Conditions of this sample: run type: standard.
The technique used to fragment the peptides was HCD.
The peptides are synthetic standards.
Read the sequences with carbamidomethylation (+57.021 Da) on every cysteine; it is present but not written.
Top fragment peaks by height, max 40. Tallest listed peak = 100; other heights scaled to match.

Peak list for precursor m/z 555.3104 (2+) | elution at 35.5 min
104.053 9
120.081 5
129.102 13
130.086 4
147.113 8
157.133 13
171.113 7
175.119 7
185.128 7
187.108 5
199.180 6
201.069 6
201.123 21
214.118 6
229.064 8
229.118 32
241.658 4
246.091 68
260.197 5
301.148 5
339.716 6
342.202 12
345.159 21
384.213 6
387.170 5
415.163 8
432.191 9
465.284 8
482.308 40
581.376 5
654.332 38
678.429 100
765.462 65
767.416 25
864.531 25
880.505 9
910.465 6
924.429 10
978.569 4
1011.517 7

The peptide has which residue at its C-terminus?
It is arginine (R).

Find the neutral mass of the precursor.
1108.606 Da, i.e. (m/z − 1.00728) × 2.

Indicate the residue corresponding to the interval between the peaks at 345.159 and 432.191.
Gap 87.032: serine (S), residue mass 87.032.

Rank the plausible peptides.
MNVSPVPPLR [99%]

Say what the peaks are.
* 104.053 = Imm-M
* 175.119 = y1
* 187.108 = VS internal
* 214.118 = NV internal
* 229.064 = b2-NH3
* 246.091 = b2
* 301.148 = NVS internal
* 339.716 = y6^2
* 345.159 = b3
* 415.163 = b4-NH3
* 432.191 = b4
* 465.284 = y4-NH3
* 482.308 = y4
* 581.376 = y5
* 678.429 = y6
* 765.462 = y7
* 864.531 = y8
* 978.569 = y9
Likely co-fragmented peptide: DLLIGDIHGR (2+, m/z 554.81): b2 229.118, b3 342.202, y6 654.332, y7 767.416, y8 880.505